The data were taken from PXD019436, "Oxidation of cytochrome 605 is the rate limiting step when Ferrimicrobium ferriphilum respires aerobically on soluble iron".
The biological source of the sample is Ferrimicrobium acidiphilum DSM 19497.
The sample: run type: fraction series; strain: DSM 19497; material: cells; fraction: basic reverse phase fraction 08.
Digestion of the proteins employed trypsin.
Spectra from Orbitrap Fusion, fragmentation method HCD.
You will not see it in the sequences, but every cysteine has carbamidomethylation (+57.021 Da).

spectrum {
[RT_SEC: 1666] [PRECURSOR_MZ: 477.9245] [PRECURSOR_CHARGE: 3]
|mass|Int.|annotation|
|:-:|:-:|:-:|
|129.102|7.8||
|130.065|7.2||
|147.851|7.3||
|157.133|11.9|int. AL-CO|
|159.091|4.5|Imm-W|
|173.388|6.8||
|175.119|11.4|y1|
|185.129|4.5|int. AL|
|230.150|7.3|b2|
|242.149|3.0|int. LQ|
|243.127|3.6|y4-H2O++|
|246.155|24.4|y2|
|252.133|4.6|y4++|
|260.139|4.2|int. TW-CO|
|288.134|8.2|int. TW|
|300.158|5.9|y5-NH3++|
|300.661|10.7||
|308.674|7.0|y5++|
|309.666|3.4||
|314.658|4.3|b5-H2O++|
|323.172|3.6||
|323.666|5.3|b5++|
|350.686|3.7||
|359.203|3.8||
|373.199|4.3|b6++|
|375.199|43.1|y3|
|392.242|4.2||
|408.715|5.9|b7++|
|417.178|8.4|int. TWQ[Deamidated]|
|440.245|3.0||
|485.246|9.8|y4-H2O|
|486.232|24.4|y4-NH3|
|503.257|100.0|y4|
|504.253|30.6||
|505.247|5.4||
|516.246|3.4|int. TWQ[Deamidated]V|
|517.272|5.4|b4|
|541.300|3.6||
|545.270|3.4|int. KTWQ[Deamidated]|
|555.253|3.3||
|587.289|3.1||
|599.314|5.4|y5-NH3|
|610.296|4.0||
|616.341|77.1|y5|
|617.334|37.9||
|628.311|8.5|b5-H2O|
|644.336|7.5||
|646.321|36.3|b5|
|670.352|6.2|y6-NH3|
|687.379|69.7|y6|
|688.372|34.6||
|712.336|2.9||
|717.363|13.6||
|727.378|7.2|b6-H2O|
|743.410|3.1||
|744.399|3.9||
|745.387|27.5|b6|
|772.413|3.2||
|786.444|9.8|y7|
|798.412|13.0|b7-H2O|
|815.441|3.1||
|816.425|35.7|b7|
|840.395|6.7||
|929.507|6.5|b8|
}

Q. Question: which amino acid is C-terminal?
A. That is arginine (R).

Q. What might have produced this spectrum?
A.
#1 TKTWQ[Deamidated]VALQEAR - 98%

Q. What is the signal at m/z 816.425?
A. The ion observed at m/z 816.425 is b7. It represents the first 7 residues (TKTWQVA), charge 1+.

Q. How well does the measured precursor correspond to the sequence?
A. Expected m/z 477.9245; deviation -0.1 ppm.

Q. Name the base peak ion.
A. The peak at m/z 503.257 comes from y4, that is, the last 4 residues (QEAR), charge 1+.

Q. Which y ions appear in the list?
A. y1, y2, y3, y4, y5, y6 and y7.